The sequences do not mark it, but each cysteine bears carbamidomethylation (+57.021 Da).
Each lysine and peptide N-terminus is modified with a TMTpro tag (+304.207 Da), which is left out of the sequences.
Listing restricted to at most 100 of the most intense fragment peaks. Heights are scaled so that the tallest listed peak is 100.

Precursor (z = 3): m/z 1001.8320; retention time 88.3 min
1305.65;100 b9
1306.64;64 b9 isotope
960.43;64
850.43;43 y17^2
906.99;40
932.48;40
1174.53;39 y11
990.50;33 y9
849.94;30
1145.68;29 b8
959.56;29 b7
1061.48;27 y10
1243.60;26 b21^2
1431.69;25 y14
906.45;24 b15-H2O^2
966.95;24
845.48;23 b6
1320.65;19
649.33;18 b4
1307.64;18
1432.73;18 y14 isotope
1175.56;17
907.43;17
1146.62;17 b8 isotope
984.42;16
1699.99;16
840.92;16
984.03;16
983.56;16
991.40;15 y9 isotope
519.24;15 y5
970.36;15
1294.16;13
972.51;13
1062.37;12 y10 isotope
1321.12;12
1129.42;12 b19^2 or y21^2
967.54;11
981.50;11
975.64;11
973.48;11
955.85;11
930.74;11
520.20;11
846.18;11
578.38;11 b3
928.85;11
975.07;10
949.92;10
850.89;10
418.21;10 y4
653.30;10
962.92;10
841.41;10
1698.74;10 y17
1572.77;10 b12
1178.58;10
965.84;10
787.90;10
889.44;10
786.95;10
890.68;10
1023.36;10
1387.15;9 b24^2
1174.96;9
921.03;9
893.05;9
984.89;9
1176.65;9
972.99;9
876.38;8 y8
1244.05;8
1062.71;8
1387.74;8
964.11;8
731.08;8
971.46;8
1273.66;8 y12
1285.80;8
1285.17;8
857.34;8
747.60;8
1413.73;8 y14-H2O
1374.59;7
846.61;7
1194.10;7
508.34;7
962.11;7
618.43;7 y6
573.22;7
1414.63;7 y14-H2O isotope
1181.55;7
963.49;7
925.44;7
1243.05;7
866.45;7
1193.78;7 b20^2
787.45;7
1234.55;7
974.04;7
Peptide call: ASDAPVNWCPGLGTVLANEEVTADGR
ID confidence: 0.99
Lower-ranked matches: none in contention
Modified residues: only the fixed ones
Calculated mass: 3002.4728 Da
Share of listed intensity explained: 43%
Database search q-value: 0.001
From protein: Leucine--tRNA ligase (leuS, A0A291Q861)
Protein's organism: Streptomyces formicae
Measured neutral mass: 3002.474 Da
Order not shown by the fragments: A1-D3, P5-V6, P10-L12, G13-T14, A23-D24, G25-R26

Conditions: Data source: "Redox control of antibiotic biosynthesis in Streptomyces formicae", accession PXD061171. The sample comes from Streptomyces formicae. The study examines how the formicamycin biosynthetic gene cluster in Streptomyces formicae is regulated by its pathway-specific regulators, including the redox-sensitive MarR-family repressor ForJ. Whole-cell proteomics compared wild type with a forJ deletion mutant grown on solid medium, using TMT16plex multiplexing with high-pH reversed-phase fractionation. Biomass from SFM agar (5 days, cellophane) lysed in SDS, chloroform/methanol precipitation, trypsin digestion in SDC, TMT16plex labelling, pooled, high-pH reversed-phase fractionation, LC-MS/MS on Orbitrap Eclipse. Conditions of this sample: material: whole-cell biomass; medium: SFM agar; time: 5 days growth. Proteins were digested with trypsin. Instrument: Orbitrap Eclipse; fragmentation: CID. Fragment tolerance: 0.5 m/z.